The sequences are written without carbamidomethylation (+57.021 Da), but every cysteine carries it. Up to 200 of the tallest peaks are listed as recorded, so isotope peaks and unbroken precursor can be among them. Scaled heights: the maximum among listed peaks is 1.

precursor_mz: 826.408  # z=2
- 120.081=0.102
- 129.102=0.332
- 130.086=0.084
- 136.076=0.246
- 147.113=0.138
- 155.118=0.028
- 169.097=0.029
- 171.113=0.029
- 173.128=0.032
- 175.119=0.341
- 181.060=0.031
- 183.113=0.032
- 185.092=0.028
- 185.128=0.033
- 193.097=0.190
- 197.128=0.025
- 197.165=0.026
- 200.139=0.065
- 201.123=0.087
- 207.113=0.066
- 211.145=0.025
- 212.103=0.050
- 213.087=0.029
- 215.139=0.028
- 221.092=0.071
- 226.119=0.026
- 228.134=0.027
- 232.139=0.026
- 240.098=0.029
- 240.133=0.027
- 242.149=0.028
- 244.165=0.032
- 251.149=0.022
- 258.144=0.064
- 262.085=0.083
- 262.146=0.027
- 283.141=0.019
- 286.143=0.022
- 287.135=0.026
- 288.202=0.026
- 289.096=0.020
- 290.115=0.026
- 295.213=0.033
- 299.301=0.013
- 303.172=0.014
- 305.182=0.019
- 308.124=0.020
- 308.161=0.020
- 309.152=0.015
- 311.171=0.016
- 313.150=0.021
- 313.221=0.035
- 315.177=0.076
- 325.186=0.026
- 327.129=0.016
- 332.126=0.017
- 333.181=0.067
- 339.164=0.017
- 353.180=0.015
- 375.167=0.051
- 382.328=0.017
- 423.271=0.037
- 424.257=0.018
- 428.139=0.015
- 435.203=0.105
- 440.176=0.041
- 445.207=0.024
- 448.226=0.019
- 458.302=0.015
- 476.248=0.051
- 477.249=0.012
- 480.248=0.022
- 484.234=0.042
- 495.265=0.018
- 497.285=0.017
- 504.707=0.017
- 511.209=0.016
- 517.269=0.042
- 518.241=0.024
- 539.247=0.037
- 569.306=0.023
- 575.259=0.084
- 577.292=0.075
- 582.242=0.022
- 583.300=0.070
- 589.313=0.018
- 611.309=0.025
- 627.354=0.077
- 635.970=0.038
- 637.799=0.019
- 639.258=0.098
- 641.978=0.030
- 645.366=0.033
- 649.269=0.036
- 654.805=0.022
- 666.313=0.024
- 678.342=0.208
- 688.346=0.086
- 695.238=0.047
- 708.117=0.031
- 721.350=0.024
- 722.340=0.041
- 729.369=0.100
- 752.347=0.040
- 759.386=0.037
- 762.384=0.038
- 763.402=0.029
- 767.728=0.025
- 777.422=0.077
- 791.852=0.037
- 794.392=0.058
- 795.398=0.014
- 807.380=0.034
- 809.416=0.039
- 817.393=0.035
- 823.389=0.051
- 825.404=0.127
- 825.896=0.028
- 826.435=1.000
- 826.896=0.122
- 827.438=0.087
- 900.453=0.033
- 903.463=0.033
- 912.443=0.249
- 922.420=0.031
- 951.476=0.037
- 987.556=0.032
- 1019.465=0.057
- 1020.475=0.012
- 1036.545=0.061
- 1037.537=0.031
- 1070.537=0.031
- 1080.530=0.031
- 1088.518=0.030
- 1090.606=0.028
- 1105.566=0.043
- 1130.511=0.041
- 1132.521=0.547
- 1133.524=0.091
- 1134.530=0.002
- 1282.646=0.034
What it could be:
1. KAIQQMEALGM(+15.99)CQK (confidence 90%)
Modified residues: oxidation on M11
Neutral mass: 1650.801 Da
Order not fixed by the main ion series: K1-A2, Q4-E7, C12-Q13
Peak labels: 129.10: y1-H2O; 147.11: y1; 435.20: y3; 639.26: y5; 688.35: y6-CH4SO; 130.09: y1-NH3; 575.26: y5-CH4SO; 200.14: b2; 258.14: y2-NH3; 1019.47: y9-CH4SO; 823.39: y7; 752.35: y6; 423.27: b4-H2O; 759.39: y7-CH4SO; 817.39: prec-H2O++; 313.22: b3; 900.45: b8; 295.21: b3-H2O; 183.11: b2-NH3; 518.24: y4-CH4SO; 582.24: y4; 424.26: b4-NH3; 1020.48: y9-CH4SO isotope

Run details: The sample material stems from Schistosoma mansoni. Sample conditions: material: male head; time: adult, 45 days after mouse infection; sex: male. Enzyme: trypsin.